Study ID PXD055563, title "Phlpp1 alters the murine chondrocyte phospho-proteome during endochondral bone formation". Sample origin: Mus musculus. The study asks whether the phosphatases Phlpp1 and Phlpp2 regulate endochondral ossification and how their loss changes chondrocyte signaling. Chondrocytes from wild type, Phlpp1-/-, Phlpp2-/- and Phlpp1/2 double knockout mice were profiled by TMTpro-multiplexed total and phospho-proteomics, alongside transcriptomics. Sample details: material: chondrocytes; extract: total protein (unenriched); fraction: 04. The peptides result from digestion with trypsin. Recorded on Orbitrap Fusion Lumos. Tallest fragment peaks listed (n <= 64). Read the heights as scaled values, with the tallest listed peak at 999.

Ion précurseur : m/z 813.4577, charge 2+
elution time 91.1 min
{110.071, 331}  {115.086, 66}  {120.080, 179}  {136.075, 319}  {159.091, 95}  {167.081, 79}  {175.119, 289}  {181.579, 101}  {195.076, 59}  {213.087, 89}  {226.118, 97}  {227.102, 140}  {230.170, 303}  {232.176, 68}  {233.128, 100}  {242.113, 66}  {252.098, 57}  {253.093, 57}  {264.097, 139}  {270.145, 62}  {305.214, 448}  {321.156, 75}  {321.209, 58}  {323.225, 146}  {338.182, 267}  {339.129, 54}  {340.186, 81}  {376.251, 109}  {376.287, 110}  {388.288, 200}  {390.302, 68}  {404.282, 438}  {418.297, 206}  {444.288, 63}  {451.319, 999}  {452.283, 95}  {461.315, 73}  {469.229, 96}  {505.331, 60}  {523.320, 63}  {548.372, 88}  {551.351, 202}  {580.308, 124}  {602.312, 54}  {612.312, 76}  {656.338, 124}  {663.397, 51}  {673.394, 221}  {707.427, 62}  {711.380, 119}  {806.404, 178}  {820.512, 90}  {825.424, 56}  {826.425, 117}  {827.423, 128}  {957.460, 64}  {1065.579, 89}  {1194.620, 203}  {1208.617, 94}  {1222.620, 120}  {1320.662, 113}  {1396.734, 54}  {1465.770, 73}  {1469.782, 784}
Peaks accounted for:
y1 +R	175.119
y2 +Y	338.182
y4 +IE	580.308
y6 +PE	806.404
y10	1208.617
b1 +[TMTpro]-L	418.297
b2 +S	505.331
b4 +TT	707.427
b5 +L	820.512
y2-NH3	321.156
a1	390.302
Imm-Y	136.075
intact tag	305.214
Interpretation: [TMTpro]-LSTTLPEIEYR
Est. probability: 99%
Precursor error: +0.7 ppm
Cleavages seen: 7 of 10
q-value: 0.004
Protein: Macoilin (Maco1, Q7TQE6)